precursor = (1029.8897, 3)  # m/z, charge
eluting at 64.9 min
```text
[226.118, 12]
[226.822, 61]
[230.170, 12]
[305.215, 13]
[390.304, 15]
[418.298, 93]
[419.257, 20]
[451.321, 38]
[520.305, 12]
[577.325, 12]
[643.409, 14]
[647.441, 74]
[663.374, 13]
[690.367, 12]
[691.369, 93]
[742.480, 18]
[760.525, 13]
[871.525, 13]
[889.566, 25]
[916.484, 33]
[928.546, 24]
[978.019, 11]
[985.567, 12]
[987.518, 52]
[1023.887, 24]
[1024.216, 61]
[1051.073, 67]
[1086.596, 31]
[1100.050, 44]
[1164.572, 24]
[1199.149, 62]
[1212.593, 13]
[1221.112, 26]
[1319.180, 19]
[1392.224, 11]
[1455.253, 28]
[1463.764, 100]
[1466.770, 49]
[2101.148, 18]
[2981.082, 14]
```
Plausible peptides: {"(tmtpro)-NTGNPQAPGTLIGASRDEDELPVK(tmtpro)": "fairly confident"}
Modified residues: a TMTpro tag on the N-terminus and a TMTpro tag on K24 | Monoisotopic mass: 3086.6493 Da | Intensity explained: 63% | Bonds covered: 11 of 23 | Neutral mass: 3086.647 Da
Fragment ions:
226.118 → internal-PQ
305.215 → intact tag
419.257 → b1
451.321 → y1
520.305 → b2
577.325 → b3
647.441 → y3
663.374 → a4
691.369 → b4
760.525 → y4
889.566 → y5
916.484 → b6
978.019 → b17^2+
987.518 → b7
1023.887 → precursor-H2O^3+
1024.216 → precursor-NH3^3+
1051.073 → y17^2+
1086.596 → y18^2+
1100.050 → b19^2+
1164.572 → b20^2+
1199.149 → y20^2+
1212.593 → b21-NH3^2+
1221.112 → b21^2+
1319.180 → b23^2+
2101.148 → y17

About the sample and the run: The sample was digested using trypsin. Instrument = Orbitrap Fusion Lumos.